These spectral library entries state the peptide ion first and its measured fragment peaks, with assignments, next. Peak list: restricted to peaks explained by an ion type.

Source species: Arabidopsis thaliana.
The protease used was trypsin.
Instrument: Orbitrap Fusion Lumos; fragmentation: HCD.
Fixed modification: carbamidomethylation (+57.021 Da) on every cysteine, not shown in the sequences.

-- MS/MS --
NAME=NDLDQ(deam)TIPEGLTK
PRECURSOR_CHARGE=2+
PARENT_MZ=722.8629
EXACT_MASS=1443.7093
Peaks
147.113 2 "y1"; 201.123 2 "int(DL-CO)"; 202.082 8 "a2"; 212.066 2 "b2-H2O"; 213.050 2 "b2-NH3"
229.118 3 "int(DL)"; 230.077 35 "b2"; 245.076 1 "int(DQ(deam))"; 248.160 6 "y2"; 284.124 3 "int(PEG)"
315.166 2 "a3"; 325.150 2 "b3-H2O"; 326.134 4 "b3-NH3"; 343.161 25 "b3"; 344.144 2 "int(DLD)"
346.124 2 "int(DQ(deam)T)"; 358.160 1 "int(LDQ(deam))"; 361.244 2 "y3"; 397.207 4 "int(IPEG)"; 418.265 9 "y4"
440.176 2 "b4-H2O"; 441.161 3 "b4-NH3"; 458.188 11 "b4"; 498.255 3 "int(PEGLT)"; 547.308 2 "y5"
587.230 3 "b5"; 626.350 5 "y6-H2O"; 644.360 100 "y6"; 670.268 7 "b6-H2O"; 688.279 4 "b6"
757.444 18 "y7"; 783.353 4 "b7-H2O"; 801.361 2 "b7"; 858.492 26 "y8"; 969.523 5 "y9-H2O"
987.535 16 "y9"; 1084.552 4 "y10-H2O"; 1102.562 35 "y10"; 1215.645 11 "y11"
Estimated probability: 99%

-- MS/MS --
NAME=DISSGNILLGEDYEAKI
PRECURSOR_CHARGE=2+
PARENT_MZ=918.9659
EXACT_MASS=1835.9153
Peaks
200.139 11 "int(AK)"; 201.123 40 "a2"; 229.118 19 "b2"; 260.196 18 "y2"; 298.139 10 "b3-H2O"
316.150 9 "b3"; 331.233 15 "y3"; 346.135 9 "int(SSGN)"; 442.192 11 "b5-H2O"; 460.275 9 "y4"
557.221 10 "b6-NH3"; 574.246 14 "b6"; 623.338 12 "y5"; 670.304 17 "b7-NH3"; 687.330 38 "b7"
738.360 7 "y6"; 783.388 9 "b8-NH3"; 800.413 21 "b8"; 867.410 9 "y7"; 896.469 9 "b9-NH3"
906.419 7 "y8-H2O"; 913.494 15 "b9"; 924.429 100 "y8"; 1019.497 7 "y9-H2O"; 1037.512 68 "y9"
1150.595 95 "y10"; 1263.678 16 "y11"; 1377.718 13 "y12"; 1434.742 19 "y13"; 1521.777 17 "y14"
1608.808 17 "y15"
Estimated probability: 99%

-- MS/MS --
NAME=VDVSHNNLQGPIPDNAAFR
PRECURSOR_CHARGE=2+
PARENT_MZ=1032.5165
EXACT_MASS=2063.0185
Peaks
175.118 8 "y1"; 322.187 5 "y2"; 393.223 7 "y3"; 464.261 4 "y4"; 510.266 12 "a5"
520.251 8 "b5-H2O"; 538.261 14 "b5"; 578.303 37 "y5"; 652.304 20 "b6"; 693.330 4 "y6"
738.348 3 "a7"; 766.347 17 "b7"; 773.356 4 "y7-NH3"; 790.383 100 "y7"; 823.903 3 "y15-NH3++"
832.417 22 "y15++"; 851.434 8 "a8"; 861.414 3 "b8-H2O"; 862.405 4 "b8-NH3"; 867.422 4 "y16-NH3++"
875.933 18 "y16++"; 879.430 33 "b8"; 903.463 3 "y8"; 916.957 6 "y17-NH3++"; 925.467 23 "y17++"
982.980 5 "y18++"; 990.462 9 "b9-NH3"; 1000.518 27 "y9"; 1007.488 46 "b9"; 1023.510 13 "parent-H2O++"
1024.003 65 "parent-NH3++"; 1040.518 3 "y10-NH3"; 1047.482 3 "b10-NH3"; 1057.540 89 "y10"; 1064.510 17 "b10"
1167.584 5 "y11-H2O"; 1168.572 16 "y11-NH3"; 1185.598 32 "y11"; 1246.654 8 "a12"; 1257.624 7 "b12-NH3"
1274.647 49 "b12"; 1298.682 23 "y12"; 1412.724 26 "y13"; 1486.726 15 "b14"; 1509.736 3 "y14-NH3"
1510.741 3 "y14-NH3 isotope"; 1526.768 35 "y14"; 1663.824 4 "y15"; 1889.913 4 "b18"
Estimated probability: 99%